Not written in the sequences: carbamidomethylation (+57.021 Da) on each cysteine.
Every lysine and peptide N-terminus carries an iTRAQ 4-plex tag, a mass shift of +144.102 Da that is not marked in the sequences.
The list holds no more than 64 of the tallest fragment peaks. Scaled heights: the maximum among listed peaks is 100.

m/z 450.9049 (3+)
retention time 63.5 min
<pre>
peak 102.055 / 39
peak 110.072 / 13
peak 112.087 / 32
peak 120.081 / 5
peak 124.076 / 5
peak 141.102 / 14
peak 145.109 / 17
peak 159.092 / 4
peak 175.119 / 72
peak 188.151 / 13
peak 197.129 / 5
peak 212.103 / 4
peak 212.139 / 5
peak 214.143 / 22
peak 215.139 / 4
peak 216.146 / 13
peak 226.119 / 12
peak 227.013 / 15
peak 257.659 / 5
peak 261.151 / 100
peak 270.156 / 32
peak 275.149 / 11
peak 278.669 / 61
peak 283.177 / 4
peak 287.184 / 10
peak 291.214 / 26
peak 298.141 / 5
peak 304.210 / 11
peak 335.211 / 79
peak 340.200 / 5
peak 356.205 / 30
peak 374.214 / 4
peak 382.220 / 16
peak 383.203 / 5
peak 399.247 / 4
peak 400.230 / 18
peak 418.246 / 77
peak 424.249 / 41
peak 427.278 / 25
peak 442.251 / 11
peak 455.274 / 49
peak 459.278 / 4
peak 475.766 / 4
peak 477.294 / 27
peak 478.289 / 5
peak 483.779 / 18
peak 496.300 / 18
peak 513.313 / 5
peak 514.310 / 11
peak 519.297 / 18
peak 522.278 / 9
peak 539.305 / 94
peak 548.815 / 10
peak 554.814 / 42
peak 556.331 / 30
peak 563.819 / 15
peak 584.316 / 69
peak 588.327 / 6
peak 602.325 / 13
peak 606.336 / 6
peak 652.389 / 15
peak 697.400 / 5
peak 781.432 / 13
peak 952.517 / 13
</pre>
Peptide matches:
1. AAS(+79.97)VELPQRR	0.99
Mods: phosphorylation on S3
Molecular formula: C51[13C]3H96N18[15N]O19P
Error: -0.7 ppm
Share of listed intensity explained: 60%
From protein: Striated muscle-specific serine/threonine-protein kinase (Speg, Q62407)
Residues: 2040-2049
Taxon: Mus musculus
Precursor neutral mass: 1349.693 Da
Residues the ladder does not order: S3-E5, Q8-R9
Fragment ions: 102.055 imm. E, 112.087 imm. R-17, 145.109 cleaved tag, 175.119 y1, 188.151 a1, 216.146 b1, 226.119 int(PQ), 270.156 y4-17(2+), 278.669 y4(2+), 287.184 b2, 335.211 y5(2+), 356.205 b3-98, 382.220 int(PQR), 418.246 parent-98(3+), 442.251 y3-17, 455.274 b4-98, 459.278 y3, 483.779 y8-98(2+), 519.297 y9-98(2+), 539.305 y4-17, 556.331 y4, 584.316 b5-98, 652.389 y5-17, 697.400 b6-98, 781.432 y6-17

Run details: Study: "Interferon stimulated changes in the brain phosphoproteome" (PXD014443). Species sampled: Mus musculus. The study asks how type I interferon (IFN-α) changes protein phosphorylation in the brain. Primary mouse microglia and astrocytes were treated with IFN-α for 0, 5, 15 and 30 min, and cerebella of transgenic GIFN39 mice with brain-targeted IFN-α production were compared with wild-type mice. Conditions were multiplexed with isobaric labels, and peptides were split into phospho-enriched and non-phosphorylated populations with HILIC fractionation. The proteins were cleaved with trypsin. Spectra from Q Exactive.